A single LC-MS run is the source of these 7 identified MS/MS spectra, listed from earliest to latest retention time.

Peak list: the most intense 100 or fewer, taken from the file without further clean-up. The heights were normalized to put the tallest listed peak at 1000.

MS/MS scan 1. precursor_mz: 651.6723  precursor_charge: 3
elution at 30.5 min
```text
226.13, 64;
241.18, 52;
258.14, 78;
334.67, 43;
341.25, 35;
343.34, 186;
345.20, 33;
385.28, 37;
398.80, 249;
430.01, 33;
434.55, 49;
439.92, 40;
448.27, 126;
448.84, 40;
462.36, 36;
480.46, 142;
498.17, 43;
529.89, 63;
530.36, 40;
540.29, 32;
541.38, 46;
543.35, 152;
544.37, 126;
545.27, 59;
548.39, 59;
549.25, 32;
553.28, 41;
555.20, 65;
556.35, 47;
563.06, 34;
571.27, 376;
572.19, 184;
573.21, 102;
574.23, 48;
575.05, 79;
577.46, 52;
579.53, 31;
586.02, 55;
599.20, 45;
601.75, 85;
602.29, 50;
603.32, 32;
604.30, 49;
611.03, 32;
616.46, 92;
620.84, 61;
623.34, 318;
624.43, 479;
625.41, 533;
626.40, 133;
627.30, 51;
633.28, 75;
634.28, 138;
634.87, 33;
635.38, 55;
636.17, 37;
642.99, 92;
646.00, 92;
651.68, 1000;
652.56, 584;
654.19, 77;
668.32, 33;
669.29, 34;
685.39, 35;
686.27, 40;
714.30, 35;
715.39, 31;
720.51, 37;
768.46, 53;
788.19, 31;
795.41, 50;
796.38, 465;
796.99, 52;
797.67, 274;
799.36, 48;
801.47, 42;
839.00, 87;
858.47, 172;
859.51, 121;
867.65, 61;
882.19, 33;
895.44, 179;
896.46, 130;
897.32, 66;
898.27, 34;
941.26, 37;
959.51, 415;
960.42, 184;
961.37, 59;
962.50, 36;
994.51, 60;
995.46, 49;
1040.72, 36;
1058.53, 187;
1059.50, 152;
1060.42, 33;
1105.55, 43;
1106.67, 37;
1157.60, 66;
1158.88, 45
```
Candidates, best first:
1) TRPTDPQVVTGSHDTTIK, almost certain, 99%
Peak assignments:
b(2)+ 258.14
b(6)++ 334.67
b(7)++ 398.80
b(8)++ 448.27
y(4)+ 462.36
y(9)++ 480.46
y(10)++ 529.89
b(10)++ 548.39
b(5)-H2O+ 553.28
b(5)+ 571.27
b(5)+ isotope 572.19
y(11)++ 579.53
precursor-H2O+++ 646.00
b(6)+ 668.32
y(6)+ 714.30
b(7)+ 796.38
b(15)++ 796.99
y(7)+ 801.47
y(8)+ 858.47
y(8)+ isotope 859.51
b(8)+ 895.44
b(8)+ isotope 896.46
y(9)+ 959.51
y(9)+ isotope 960.42
b(9)+ 994.51
y(10)+ 1058.53
y(10)+ isotope 1059.50
y(11)+ 1157.60

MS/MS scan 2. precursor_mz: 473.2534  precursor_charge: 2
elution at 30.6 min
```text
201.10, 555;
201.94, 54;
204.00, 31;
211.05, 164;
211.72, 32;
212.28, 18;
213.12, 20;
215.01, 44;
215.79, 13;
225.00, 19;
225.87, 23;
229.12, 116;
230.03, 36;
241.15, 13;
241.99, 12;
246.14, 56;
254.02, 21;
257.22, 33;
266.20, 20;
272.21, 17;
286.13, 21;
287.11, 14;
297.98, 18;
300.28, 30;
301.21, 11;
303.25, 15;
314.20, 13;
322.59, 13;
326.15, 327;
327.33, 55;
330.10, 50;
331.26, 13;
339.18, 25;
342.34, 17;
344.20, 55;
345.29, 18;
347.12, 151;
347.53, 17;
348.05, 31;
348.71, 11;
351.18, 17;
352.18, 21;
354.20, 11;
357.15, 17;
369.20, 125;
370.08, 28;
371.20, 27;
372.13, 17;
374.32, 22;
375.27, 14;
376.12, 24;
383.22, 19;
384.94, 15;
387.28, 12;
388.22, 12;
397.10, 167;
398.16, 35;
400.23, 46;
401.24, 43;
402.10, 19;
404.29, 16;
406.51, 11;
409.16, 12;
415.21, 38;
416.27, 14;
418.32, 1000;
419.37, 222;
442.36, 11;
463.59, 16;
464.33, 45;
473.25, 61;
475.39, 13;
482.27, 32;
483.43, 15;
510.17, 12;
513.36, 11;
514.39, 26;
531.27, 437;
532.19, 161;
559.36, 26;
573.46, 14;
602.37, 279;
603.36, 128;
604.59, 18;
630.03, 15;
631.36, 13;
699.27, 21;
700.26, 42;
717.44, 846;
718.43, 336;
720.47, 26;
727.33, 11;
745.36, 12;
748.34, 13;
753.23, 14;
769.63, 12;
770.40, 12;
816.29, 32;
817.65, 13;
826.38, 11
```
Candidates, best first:
1) EVDAIATAR, almost certain, 99%
Peak assignments:
a(2)+ 201.10
b(2)-H2O+ 211.05
b(2)+ 229.12
y(2)+ 246.14
b(3)-H2O+ 326.15
y(3)-NH3+ 330.10
b(3)+ 344.20
y(3)+ 347.12
b(4)-H2O+ 397.10
b(4)-H2O+ isotope 398.16
b(4)+ 415.21
b(4)+ isotope 416.27
y(4)+ 418.32
y(4)+ isotope 419.37
y(5)-NH3+ 514.39
y(5)+ 531.27
y(5)+ isotope 532.19
y(6)+ 602.37
y(6)+ isotope 603.36
y(7)+ 717.44
y(7)+ isotope 718.43

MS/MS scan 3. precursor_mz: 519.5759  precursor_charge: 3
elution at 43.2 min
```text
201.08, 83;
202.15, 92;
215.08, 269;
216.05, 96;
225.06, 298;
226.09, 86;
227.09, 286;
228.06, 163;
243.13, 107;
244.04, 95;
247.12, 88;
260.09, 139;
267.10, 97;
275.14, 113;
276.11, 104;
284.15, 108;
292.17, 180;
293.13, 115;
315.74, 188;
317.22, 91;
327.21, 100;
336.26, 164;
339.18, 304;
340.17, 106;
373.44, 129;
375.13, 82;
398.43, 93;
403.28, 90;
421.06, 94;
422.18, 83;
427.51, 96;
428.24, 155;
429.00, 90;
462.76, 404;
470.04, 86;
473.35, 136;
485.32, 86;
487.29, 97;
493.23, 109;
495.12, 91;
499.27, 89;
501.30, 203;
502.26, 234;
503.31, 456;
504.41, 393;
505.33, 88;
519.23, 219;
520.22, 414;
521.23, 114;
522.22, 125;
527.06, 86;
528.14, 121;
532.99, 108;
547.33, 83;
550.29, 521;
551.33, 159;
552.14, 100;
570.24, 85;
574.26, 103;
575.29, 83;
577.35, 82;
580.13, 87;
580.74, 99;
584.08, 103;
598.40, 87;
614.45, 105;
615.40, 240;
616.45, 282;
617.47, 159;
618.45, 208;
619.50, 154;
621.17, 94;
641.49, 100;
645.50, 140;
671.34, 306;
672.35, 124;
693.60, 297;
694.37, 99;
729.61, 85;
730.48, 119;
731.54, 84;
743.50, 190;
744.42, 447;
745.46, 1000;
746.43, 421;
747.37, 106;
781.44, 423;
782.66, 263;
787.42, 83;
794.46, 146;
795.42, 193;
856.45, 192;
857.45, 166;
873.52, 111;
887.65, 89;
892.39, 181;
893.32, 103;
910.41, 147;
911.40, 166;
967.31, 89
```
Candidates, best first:
1) SHNPGGPEYDWGIK, almost certain, 99%
Peak assignments:
b(2)+ 225.06
y(3)+ 317.22
b(3)+ 339.18
b(5)+ 493.23
y(4)+ 503.31
y(9)++ 532.99
b(6)+ 550.29
b(6)+ isotope 551.33
y(5)+ 618.45
y(6)+ 781.44
y(7)+ 910.41

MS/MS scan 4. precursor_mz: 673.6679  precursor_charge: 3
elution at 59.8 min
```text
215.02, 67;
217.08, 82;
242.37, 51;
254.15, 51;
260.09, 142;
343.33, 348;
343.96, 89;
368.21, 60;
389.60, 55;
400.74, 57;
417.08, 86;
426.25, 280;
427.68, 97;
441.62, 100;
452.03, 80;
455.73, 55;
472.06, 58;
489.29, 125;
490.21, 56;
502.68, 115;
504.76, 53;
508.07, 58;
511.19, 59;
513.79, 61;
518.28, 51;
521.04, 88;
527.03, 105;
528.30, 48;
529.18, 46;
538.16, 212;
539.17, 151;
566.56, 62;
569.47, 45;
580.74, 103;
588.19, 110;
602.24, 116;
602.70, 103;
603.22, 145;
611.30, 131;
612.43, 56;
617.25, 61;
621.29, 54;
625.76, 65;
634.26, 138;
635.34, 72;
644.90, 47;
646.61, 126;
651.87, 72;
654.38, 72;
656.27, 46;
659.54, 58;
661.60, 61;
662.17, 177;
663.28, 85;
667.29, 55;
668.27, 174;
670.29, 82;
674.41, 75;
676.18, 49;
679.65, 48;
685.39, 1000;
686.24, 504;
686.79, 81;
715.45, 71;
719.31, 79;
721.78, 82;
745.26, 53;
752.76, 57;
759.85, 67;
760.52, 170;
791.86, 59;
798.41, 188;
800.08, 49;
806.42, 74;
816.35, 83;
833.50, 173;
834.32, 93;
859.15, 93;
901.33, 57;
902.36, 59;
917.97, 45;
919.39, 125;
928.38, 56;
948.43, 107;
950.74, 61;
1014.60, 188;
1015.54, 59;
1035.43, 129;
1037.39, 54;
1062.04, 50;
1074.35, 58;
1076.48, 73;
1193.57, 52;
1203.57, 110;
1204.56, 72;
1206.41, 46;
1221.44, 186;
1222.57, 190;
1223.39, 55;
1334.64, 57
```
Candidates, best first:
1) RPGGFFGNN[+0.9840]GSEIPVNDLK, highly likely, 85%
Peak assignments:
b(2)+ 254.15
y(2)+ 260.09
y(6)++ 343.33
b(4)+ 368.21
b(8)++ 417.08
y(4)+ 489.29
y(4)+ isotope 490.21
y(5)+ 588.19
b(12)-H2O++ 602.24
b(12)++ 611.30
a(6)+ 634.26
b(6)+ 662.17
b(6)+ isotope 663.28
y(6)-H2O+ 667.29
y(13)-H2O++ 670.29
y(6)+ 685.39
y(6)+ isotope 686.24
b(7)+ 719.31
y(7)+ 798.41
b(8)-NH3+ 816.35
b(8)+ 833.50
b(8)+ isotope 834.32
b(9)+ 948.43
y(9)+ 1014.60
y(9)+ isotope 1015.54
b(12)+ 1221.44
b(13)+ 1334.64

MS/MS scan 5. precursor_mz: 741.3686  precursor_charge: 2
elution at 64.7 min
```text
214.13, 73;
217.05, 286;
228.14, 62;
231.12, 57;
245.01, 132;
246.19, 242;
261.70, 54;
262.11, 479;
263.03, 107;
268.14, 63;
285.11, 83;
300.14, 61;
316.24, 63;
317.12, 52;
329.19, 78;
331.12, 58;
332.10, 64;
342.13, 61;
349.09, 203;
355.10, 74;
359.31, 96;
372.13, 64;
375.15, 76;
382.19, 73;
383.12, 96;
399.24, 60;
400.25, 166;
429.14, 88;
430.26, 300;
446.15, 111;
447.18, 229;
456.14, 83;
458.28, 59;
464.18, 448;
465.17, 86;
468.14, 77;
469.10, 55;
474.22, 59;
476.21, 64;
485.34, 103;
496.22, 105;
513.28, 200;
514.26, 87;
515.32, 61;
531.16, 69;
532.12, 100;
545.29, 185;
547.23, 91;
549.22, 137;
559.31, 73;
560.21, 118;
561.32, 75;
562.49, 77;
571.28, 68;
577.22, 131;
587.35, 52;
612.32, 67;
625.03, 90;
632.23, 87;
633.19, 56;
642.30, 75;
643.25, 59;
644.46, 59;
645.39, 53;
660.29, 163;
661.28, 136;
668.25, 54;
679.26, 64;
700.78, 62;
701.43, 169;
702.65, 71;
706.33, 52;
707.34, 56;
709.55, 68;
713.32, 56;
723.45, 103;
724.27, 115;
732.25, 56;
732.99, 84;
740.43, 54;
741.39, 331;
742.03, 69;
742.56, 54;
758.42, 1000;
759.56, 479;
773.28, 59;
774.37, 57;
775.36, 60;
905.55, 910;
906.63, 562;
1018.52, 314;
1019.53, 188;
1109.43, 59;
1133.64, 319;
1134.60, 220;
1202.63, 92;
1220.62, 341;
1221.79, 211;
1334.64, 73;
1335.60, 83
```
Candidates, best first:
1) M[+15.9949]NSDLFGGVDAIVK, almost certain, 99%
Peak assignments:
y(2)-H2O+ 228.14
b(2)-NH3+ 245.01
y(2)+ 246.19
b(2)+ 262.11
b(3)-H2O+ 331.12
b(3)-NH3+ 332.10
b(3)+ 349.09
y(3)+ 359.31
y(4)+ 430.26
b(4)-H2O+ 446.15
b(4)-NH3+ 447.18
b(4)+ 464.18
b(4)+ isotope 465.17
y(5)+ 545.29
a(5)+ 549.22
b(5)-H2O+ 559.31
b(5)-NH3+ 560.21
b(5)+ 577.22
y(6)+ 644.46
y(7)+ 701.43
b(6)-H2O+ 706.33
b(6)-NH3+ 707.34
b(6)+ 724.27
y(8)+ 758.42
y(8)+ isotope 759.56
y(9)+ 905.55
y(9)+ isotope 906.63
y(10)+ 1018.52
y(10)+ isotope 1019.53
y(11)+ 1133.64
y(11)+ isotope 1134.60
y(12)-H2O+ 1202.63
y(12)+ 1220.62
y(12)+ isotope 1221.79
y(13)+ 1334.64
b(13)+ 1335.60

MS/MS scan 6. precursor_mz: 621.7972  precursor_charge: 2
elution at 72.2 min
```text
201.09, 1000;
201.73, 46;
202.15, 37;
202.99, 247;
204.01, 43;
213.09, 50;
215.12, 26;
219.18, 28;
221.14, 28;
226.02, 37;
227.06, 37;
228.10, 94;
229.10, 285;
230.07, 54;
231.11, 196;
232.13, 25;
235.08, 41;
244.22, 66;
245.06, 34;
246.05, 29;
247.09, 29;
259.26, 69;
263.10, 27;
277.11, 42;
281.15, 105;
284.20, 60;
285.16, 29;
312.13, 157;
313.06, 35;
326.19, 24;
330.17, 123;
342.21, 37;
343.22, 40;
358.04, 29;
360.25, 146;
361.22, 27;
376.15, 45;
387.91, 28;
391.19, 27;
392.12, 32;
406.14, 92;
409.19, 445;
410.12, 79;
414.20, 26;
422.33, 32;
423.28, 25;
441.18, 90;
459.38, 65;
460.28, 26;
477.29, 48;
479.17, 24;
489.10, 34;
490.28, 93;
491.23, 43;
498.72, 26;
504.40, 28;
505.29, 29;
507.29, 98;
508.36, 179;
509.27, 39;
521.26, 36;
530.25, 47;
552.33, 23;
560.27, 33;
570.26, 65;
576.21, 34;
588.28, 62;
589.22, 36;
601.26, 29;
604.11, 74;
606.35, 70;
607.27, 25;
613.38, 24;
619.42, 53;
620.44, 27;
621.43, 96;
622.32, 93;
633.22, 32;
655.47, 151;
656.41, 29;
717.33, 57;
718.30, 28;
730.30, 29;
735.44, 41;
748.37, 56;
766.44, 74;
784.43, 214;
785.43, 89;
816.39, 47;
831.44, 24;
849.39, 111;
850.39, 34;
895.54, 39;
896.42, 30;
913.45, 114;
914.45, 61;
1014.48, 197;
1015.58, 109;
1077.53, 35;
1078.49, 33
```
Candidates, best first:
1) DLTEEFVKDF, almost certain, 99%
Peak assignments:
a(2)+ 201.09
b(2)+ 229.10
y(2)-H2O+ 263.10
y(2)+ 281.15
b(3)-H2O+ 312.13
b(3)+ 330.17
y(3)-H2O+ 391.19
y(3)+ 409.19
y(3)+ isotope 410.12
b(4)-H2O+ 441.18
y(4)-H2O+ 490.28
y(4)+ 508.36
y(4)+ isotope 509.27
b(5)-H2O+ 570.26
b(5)+ 588.28
y(5)+ 655.47
y(5)+ isotope 656.41
b(6)-H2O+ 717.33
b(6)-H2O+ isotope 718.30
y(6)-H2O+ 766.44
y(6)+ 784.43
y(6)+ isotope 785.43
b(7)-H2O+ 816.39
y(7)+ 913.45
y(7)+ isotope 914.45
y(8)+ 1014.48
y(8)+ isotope 1015.58
b(9)+ 1077.53

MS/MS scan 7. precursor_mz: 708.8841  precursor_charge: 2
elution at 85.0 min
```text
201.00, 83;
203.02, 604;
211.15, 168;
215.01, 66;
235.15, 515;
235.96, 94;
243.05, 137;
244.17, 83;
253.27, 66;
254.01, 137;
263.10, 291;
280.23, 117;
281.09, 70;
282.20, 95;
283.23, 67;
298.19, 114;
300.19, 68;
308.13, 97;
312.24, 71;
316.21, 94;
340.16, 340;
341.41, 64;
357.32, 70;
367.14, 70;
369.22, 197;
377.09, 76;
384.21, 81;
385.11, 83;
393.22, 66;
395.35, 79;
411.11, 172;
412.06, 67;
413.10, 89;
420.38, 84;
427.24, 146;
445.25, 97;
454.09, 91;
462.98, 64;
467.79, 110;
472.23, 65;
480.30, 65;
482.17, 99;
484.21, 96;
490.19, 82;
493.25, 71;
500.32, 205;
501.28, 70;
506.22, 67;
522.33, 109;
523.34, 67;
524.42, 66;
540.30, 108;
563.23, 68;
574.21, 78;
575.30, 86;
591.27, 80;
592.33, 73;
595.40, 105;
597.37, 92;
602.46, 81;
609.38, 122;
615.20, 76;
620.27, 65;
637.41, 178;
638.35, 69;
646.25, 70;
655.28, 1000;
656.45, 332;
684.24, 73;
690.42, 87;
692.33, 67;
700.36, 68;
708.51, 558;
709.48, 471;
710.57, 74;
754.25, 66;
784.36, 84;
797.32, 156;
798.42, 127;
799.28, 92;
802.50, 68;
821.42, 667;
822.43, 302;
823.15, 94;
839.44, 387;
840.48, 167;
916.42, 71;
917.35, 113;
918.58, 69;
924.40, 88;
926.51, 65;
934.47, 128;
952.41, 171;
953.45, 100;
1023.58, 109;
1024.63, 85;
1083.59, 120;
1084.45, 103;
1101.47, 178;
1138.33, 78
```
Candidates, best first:
1) YVPLESLDPSLAL, almost certain, 98%
Peak assignments:
y(2)+ 203.02
a(2)+ 235.15
b(2)+ 263.10
y(3)-H2O+ 298.19
y(3)+ 316.21
y(4)-H2O+ 385.11
a(4)+ 445.25
y(5)-H2O+ 482.17
y(5)+ 500.32
y(5)+ isotope 501.28
a(5)+ 574.21
b(5)+ 602.46
y(6)+ 615.20
b(7)-H2O+ 784.36
b(7)+ 802.50
b(8)+ 917.35
y(9)-H2O+ 926.51
b(10)-H2O+ 1083.59
b(10)-H2O+ isotope 1084.45
b(10)+ 1101.47

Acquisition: Sampled organism(s): Arabidopsis thaliana. Recorded for this sample: genotype: DCS6 overexpression (YFP tag); treatment: immunoprecipitation bait DCS6 (YFP tag). For digestion, trypsin was used. MS2 spectra: HCD, acquired on Orbitrap Fusion. MS2 resolution: low (0.5 m/z tolerance).